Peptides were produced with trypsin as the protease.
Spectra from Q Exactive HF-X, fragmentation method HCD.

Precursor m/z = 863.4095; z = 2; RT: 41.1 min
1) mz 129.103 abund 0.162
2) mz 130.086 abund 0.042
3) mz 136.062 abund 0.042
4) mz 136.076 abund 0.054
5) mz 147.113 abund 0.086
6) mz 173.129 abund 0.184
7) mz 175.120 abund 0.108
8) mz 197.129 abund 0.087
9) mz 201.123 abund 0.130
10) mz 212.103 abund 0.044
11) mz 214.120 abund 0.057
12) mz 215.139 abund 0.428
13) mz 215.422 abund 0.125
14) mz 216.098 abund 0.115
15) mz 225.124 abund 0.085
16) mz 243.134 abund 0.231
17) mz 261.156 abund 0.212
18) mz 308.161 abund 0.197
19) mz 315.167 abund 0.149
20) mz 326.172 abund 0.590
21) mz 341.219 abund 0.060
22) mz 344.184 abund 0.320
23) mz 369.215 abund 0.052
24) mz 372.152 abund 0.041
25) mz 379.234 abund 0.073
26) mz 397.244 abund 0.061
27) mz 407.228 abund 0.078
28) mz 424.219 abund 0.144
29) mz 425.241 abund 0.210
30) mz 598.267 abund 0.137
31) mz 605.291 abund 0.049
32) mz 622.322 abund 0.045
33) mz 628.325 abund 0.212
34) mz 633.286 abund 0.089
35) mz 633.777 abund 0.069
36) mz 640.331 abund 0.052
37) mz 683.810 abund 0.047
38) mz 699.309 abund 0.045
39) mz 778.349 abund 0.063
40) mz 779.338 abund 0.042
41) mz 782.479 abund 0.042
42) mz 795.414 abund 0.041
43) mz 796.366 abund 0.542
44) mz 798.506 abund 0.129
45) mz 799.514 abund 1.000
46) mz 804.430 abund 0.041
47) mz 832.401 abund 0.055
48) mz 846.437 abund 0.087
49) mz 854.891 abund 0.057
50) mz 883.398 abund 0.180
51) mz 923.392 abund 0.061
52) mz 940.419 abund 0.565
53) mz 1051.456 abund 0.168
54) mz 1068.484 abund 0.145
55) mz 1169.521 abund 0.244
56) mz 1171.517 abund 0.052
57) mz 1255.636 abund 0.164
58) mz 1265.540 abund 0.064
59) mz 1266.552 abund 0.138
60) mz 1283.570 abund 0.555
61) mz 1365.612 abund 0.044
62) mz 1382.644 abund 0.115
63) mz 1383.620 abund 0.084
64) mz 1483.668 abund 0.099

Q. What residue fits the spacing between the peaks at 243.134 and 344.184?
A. Peak-to-peak difference 101.050; matches threonine (T), residue mass 101.048.

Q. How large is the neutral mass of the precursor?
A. 1724.804 Da, the result of (m/z minus 1.00728) times 2.

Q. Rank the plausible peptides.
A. EITVNTQGSPTC(+71.04)YNK (probable)

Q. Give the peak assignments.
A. 147.11 -> y_1; 261.16 -> y_2; 424.22 -> y_3; 598.27 -> y_4; 699.31 -> y_5; 796.37 -> y_6; 883.40 -> y_7; 940.42 -> y_8; 1068.48 -> y_9; 1169.52 -> y_10; 1283.57 -> y_11; 1382.64 -> y_12; 243.13 -> b_2; 344.18 -> b_3; 129.10 -> y_1-H2O; 130.09 -> y_1-NH3; 778.35 -> y_6-H2O; 779.34 -> y_6-NH3; 923.39 -> y_8-NH3; 1051.46 -> y_9-NH3; 1266.55 -> y_11-NH3; 633.29 -> y_11-H2O^2; 633.78 -> y_11-NH3^2; 1365.61 -> y_12-NH3; 225.12 -> b_2-H2O; 326.17 -> b_3-H2O; 425.24 -> b_4-H2O; 640.33 -> b_6-H2O; 215.14 -> a_2; 854.89 -> precursor-NH3^2; 173.13 -> internal TV-CO; 201.12 -> internal TV; 214.12 -> internal VN; 216.10 -> internal NT; 315.17 -> internal TVN; 136.08 -> immonium Y